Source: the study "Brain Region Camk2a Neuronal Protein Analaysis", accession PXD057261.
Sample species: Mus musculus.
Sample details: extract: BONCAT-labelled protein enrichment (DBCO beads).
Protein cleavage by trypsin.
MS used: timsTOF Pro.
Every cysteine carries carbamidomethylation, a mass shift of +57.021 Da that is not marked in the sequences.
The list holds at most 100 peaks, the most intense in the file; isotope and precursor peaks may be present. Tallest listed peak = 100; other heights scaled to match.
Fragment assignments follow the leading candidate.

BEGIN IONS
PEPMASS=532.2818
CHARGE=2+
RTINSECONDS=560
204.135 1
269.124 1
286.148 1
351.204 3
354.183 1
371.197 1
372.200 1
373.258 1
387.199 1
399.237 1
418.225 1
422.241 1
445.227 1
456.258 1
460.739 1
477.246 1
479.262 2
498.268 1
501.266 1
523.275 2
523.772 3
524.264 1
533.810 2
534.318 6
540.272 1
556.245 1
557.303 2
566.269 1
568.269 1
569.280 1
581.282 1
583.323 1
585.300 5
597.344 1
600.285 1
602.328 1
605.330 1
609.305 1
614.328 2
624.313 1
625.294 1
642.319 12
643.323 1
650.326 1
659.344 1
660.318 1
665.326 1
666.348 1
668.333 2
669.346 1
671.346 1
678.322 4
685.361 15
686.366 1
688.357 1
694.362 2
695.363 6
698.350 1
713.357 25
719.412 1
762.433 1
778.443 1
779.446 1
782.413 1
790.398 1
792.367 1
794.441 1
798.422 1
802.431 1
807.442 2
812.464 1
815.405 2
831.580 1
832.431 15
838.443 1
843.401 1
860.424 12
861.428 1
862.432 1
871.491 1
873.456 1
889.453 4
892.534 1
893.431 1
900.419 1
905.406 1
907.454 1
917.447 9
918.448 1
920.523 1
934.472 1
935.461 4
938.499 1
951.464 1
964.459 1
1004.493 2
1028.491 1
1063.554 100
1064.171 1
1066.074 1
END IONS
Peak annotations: 204.14 [y2 +GK], 351.20 [y3 +F], 422.24 [y4 +A], 479.26 [y5 +G], 665.33 [y7 +GE], 907.45 [y9 +EL], 286.15 [b2 +RE], 399.24 [b3 +L], 456.26 [b4 +G], 585.30 [b5 +E], 642.32 [b6 +G], 713.36 [b7 +A], 860.42 [b8 +F], 917.45 [b9 +G], 889.45 [y9-18], 445.23 [y9-18(2+)], 269.12 [b2-17], 568.27 [b5-17], 624.31 [b6-18], 625.29 [b6-17], 843.40 [b8-17], 900.42 [b9-17], 557.30 [a5], 614.33 [a6], 685.36 [a7], 832.43 [a8], 523.28 [precursor-18(2+)], 523.77 [precursor-17(2+)], 1063.55 [precursor], 643.32 [b6 M+1], 686.37 [a7 M+1], 861.43 [b8 M+1], 862.43 [b8 M+2], 918.45 [b9 M+1]
Proposed sequence: RELGEGAFGK - 99%
PTMs: none
Molecular formula: C46H74N14O15
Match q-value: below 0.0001
Measured neutral mass: 1062.549 Da
Residues the ladder does not order: none